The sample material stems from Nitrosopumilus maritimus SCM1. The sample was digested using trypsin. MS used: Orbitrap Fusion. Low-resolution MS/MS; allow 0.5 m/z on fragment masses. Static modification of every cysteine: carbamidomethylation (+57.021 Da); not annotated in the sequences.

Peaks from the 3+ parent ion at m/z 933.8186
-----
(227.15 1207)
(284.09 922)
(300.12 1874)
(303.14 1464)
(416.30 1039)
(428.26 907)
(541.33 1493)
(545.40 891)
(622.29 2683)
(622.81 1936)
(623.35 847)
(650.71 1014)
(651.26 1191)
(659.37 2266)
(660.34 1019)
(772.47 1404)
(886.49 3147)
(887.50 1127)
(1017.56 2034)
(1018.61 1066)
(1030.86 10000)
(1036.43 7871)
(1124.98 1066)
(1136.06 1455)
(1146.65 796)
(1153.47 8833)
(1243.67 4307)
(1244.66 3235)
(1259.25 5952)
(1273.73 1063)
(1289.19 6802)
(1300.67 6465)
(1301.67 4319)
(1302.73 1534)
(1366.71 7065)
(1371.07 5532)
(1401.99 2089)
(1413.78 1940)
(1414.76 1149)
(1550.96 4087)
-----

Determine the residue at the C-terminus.
R, that is, arginine.

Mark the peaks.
{"b3": 300.12, "y2": 303.14, "y3": 416.30, "b6": 541.33, "y4": 545.40, "y10^2": 622.29, "y11^2": 650.71, "y5": 659.37, "y5 13C": 660.34, "y6": 772.47, "y7": 886.49, "y7 13C": 887.50, "y8": 1017.56, "y8 13C": 1018.61, "y9": 1146.65, "y10": 1243.67, "y10 13C": 1244.66, "b13": 1273.73, "y11": 1300.67, "y11 13C": 1301.67, "y12": 1413.78, "y12 13C": 1414.76}

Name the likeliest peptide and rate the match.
{"ADIIGAIFGQTEGLLGPEMNLNELQR": "firm, 99%"}

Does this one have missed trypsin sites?
No.

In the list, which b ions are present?
b3, b6 and b13.

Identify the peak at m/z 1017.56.
The peak at m/z 1017.56 is y8: the last 8 residues (MNLNELQR), charge 1+.

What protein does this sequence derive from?
DNA primase DnaG (dnaG, A9A2F9), residues 24 to 49.